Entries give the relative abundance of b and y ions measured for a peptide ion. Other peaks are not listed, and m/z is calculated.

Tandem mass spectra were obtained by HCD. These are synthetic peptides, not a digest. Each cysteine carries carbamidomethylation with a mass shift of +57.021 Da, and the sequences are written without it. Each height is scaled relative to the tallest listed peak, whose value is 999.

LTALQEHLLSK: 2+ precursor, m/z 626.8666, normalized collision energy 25
519.801  999 "y9++" / 854.473  629 "y7" / 1038.594  609 "y9" / 570.325  579 "y10++" / 234.145  400 "y2" / 967.557  350 "y8" / 726.414  340 "y6" / 1019.588  340 "b9" /
215.139  280 "b2" / 597.372  210 "y5" / 906.504  210 "b8" / 347.229  200 "y3" / 484.282  200 "y8++" / 286.176  170 "b3" / 399.260  140 "b4" / 460.313  140 "y4" /
147.113  120 "y1" / 1106.620  110 "b10" / 793.420  100 "b7" / 1139.642  70 "y10" / 527.319  60 "b5" / 656.361  60 "b6" / 397.214  20 "b7++" / 510.298  20 "b9++" /
553.814  20 "b10++"

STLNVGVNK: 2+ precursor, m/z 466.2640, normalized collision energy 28
743.441  999 "y7" / 630.357  989 "y6" / 417.246  619 "y4" / 189.087  440 "b2" / 516.314  420 "y5" / 261.156  290 "y2" / 372.224  90 "y7++" / 416.214  90 "b4" /
147.113  70 "y1" / 360.224  70 "y3" / 515.282  50 "b5" / 422.748  40 "y8++" / 844.489  40 "y8" / 302.171  30 "b3"

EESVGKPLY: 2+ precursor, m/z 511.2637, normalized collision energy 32
392.218  999 "y3" / 577.334  889 "y5" / 182.081  320 "y1" / 763.435  270 "y7" / 259.092  190 "b2" / 676.403  140 "y6" / 520.313  90 "y4" / 295.165  80 "y2" /
346.124  50 "b3" / 338.705  30 "y6++" / 840.446  10 "b8" / 892.477  10 "y8"

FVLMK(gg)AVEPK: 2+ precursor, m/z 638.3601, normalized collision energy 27
1029.576  999 "y8" / 515.292  689 "y8++" / 247.144  599 "b2" / 916.492  579 "y7" / 244.166  480 "y2" / 785.452  420 "y6" / 360.228  250 "b3" / 543.314  210 "y5" /
1032.555  180 "b8" / 373.208  160 "y3" / 903.512  110 "b7" / 458.750  90 "y7++" / 472.277  80 "y4" / 733.407  80 "b5" / 564.826  70 "y9++" / 804.444  50 "b6" /
147.113  40 "y1" / 393.229  30 "y6++" / 491.269  30 "b4" / 1128.645  30 "y9"

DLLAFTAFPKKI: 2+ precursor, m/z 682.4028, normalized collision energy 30
1022.603  999 "y9" / 229.118  929 "b2" / 951.566  869 "y8" / 485.345  809 "y4" / 804.498  579 "y7" / 568.347  509 "y10++" / 342.202  490 "b3" / 413.239  380 "b4" /
260.197  350 "y2" / 632.413  310 "y5" / 1135.687  310 "y10" / 511.805  230 "y9++" / 703.450  230 "y6" / 476.287  180 "y8++" / 388.292  110 "y3" / 132.102  100 "y1" /
879.461  80 "b8"

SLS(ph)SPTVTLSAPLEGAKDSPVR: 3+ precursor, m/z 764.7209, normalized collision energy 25
919.505  999 "y18++" / 770.920  599 "y15++" / 663.854  210 "y13++" / 1046.520  210 "y20++" / 720.396  160 "y14++" / 963.021  160 "y19++" / 201.123  150 "b2" / 820.454  130 "y16++" /
870.978  110 "y17++" / 584.820  90 "y11++" / 620.338  90 "y12++" / 368.122  50 "b3" / 1168.632  50 "y11" / 458.272  40 "y4" / 853.370  40 "b8" / 175.119  30 "y1" /
829.453  30 "y8" / 966.454  30 "b9" / 455.154  20 "b4" / 701.394  20 "y6"

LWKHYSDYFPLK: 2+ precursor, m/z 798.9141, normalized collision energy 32
357.250  999 "y3" / 1169.563  440 "y9" / 147.113  340 "y1" / 1032.504  330 "y8" / 300.171  250 "b2" / 585.285  250 "y9++" / 1240.579  230 "b9" / 649.332  210 "y10++" /
869.440  190 "y7" / 504.318  150 "y4" / 667.381  140 "y5" / 260.197  120 "y2" / 742.372  90 "y11++" / 1297.658  90 "y10" / 728.388  80 "b5" / 930.447  80 "b7" /
620.793  60 "b9++" / 1093.510  60 "b8" / 725.861  50 "b11++" / 782.408  50 "y6" / 428.266  40 "b3" / 565.325  30 "b4" / 669.319  30 "b10++"

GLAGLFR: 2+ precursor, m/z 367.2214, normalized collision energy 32
563.330  999 "y5" / 492.293  500 "y4" / 175.119  350 "y1" / 171.113  320 "b2" / 242.150  120 "b3" / 322.187  110 "y2" / 435.271  80 "y3"

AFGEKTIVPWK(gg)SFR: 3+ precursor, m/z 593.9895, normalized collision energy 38
934.489  999 "y6" / 651.357  539 "y4" / 837.437  500 "y5" / 467.748  350 "y6++" / 634.320  350 "b6" / 409.219  280 "y3" / 747.404  250 "b7" / 175.119  200 "y1" /
846.472  130 "b8" / 219.113  100 "b2" / 405.177  80 "b4" / 533.272  80 "b5" / 1033.558  80 "y7" / 322.187  60 "y2" / 419.222  60 "y5++" / 276.134  50 "b3" /
1247.690  50 "y9" / 1146.642  40 "y8"

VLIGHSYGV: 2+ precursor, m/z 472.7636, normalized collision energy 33
732.367  999 "y7" / 213.160  709 "b2" / 619.283  559 "y6" / 562.262  380 "y5" / 845.452  330 "y8" / 175.108  240 "y2" / 118.086  190 "y1" / 827.441  160 "b8" /
425.203  60 "y4" / 607.356  60 "b6" / 366.687  30 "y7++" / 520.324  30 "b5" / 338.171  20 "y3" / 423.229  20 "y8++" / 770.420  20 "b7"

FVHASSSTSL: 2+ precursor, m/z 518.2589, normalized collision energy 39
384.203  999 "b3" / 132.102  829 "y1" / 219.134  659 "y2" / 110.071  440 "imm. H" / 455.240  420 "b4" / 542.272  270 "b5" / 629.304  160 "b6" / 716.336  60 "b7" /
817.384  30 "b8" / 247.144  20 "b2" / 652.315  20 "y7" / 789.374  20 "y8" / 904.416  20 "b9" / 271.640  10 "b5++"

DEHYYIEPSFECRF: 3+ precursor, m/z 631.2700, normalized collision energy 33
708.262  999 "b5" / 545.199  919 "b4" / 382.136  859 "b3" / 471.711  679 "y7++" / 845.361  639 "y6" / 942.414  639 "y7" / 611.261  609 "y4" / 482.218  579 "y3" /
758.329  549 "y5" / 821.346  420 "b6" / 950.389  270 "b7" / 166.086  240 "y1" / 379.668  90 "y5++" / 322.187  70 "y2" / 245.077  30 "b2" / 1071.456  20 "y8" /
475.698  10 "b7++"